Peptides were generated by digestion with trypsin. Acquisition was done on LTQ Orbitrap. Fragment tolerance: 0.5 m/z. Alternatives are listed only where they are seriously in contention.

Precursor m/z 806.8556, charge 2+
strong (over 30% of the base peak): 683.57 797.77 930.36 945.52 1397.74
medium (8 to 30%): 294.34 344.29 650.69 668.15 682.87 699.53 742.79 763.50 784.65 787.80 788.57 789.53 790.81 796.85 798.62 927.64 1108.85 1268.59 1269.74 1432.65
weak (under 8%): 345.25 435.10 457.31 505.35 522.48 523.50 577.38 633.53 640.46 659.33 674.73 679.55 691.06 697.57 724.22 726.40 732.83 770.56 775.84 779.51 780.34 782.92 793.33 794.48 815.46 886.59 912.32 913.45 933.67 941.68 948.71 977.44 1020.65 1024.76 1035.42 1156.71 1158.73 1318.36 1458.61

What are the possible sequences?
SQEC[+57.0215]YFDPELYR[+6.0201], probability 99%

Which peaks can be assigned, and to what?
y2 (344.29), y3 (457.31), b4 (505.35), a5 (640.46), b5 (668.15), y5 (683.57), y10^2 (699.53), y11^2 (763.50), y6-18 (780.34), p-18^2 (797.77), b6 (815.46), b7-18 (912.32), b7-17 (913.45), y7-18 (927.64), b7 (930.36), y7 (945.52), y8 (1108.85), y9 (1268.59), y10 (1397.74), b11 (1432.65)

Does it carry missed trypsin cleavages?
Count: 0.

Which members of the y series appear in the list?
y2, y3, y5, y7, y8, y9, y10 and y11.